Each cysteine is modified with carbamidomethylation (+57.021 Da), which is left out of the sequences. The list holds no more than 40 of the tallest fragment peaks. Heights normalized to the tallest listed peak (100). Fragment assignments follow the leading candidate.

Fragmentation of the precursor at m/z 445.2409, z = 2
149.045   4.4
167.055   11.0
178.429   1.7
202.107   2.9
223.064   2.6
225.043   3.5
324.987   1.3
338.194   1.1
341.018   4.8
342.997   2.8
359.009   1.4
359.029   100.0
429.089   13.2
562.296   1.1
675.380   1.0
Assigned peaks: y5 = 562.30 | y6 = 675.38 | y6++ = 338.19
Shortlist:
- DVLKDSGR, likely, 75%
- none of these, unlikely, 25%
Observed mass: 888.467 Da

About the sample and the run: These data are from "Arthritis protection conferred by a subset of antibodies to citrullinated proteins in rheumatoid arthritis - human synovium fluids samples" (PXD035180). Origin (species): Homo sapiens. The sample was digested using trypsin. Acquisition details: instrument Orbitrap Fusion Lumos, fragmentation HCD.